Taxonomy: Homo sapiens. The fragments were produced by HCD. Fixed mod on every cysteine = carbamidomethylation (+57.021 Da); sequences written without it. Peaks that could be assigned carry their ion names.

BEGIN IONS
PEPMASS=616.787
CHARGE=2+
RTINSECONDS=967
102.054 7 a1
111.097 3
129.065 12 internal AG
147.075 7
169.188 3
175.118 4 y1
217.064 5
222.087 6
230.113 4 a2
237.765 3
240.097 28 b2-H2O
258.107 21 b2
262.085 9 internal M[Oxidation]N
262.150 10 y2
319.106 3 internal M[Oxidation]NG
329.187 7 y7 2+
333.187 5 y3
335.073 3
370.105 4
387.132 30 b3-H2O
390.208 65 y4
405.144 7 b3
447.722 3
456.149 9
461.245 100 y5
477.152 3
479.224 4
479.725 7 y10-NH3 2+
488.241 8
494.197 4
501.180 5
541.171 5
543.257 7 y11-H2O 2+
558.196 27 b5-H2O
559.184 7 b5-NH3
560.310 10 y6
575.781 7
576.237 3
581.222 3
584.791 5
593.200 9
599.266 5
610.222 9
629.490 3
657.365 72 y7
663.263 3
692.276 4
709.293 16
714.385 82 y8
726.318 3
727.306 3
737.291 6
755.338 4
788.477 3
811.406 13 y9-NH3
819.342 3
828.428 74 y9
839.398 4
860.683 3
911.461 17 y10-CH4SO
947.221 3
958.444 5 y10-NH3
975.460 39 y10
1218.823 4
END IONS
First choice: EQM[Oxidation]NGPVAGASR
Estimated confidence: 0.99
PTMs: oxidation on M3
Elemental formula: C48H81N17O19S
Calculated mass: 1231.5615 Da
Bonds covered: 10 of 11
Protein: Elongation factor 1-delta (EEF1D, P29692)
Neutral mass: 1231.559 Da
Residues whose order the peaks leave open: E1-Q2